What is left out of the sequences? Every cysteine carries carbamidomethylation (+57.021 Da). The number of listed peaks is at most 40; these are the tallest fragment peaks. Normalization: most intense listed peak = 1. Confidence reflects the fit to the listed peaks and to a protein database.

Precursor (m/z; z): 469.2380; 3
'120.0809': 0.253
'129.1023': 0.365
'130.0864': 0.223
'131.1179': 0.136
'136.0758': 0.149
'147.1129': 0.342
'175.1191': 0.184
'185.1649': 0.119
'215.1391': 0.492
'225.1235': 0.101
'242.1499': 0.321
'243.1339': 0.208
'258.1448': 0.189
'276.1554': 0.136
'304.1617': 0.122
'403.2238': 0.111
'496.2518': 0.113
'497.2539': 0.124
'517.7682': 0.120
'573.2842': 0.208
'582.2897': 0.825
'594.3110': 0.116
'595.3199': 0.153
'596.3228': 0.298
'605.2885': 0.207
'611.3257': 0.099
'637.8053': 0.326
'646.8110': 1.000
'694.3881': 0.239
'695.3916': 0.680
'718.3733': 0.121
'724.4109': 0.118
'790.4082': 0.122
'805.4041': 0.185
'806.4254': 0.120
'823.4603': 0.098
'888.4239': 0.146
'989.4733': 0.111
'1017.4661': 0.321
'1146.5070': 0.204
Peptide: LEEQLRETMEK
Posterior probability: 99%
Formula: C58H100N16O22S; Calculated mass: 1404.6919 Da; Error: +0.2 ppm; Intensity explained: 51%; Bonds covered: 5 of 10; From protein: GrpE protein homolog 1, mitochondrial (Grpel1, Q99LP6); Position in protein: 67-77; Protein's organism: Mus musculus; Measured neutral mass: 1404.692 Da
Fragment annotation: y1-H2O = 129.1023, y1-NH3 = 130.0864, y1 = 147.1129, a2 = 215.1391, b2-H2O = 225.1235, int(QL) = 242.1499, b2 = 243.1339, y2-H2O = 258.1448, y2 = 276.1554, y8++ = 517.7682, y9-H2O++ = 573.2842, y9++ = 582.2897, y10-H2O++ = 637.8053, y10++ = 646.8110

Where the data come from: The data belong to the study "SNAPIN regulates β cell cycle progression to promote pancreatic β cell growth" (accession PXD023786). The analysed material came from Mus musculus. Conditions of this sample: strain: Min6; material: pancreatic beta cell line cells; treatment: anti-Flag pull-down; extract: Flag immunoprecipitation eluate. The peptides come from proteins digested with trypsin. Note that the data were acquired on Orbitrap Fusion Lumos with HCD fragmentation.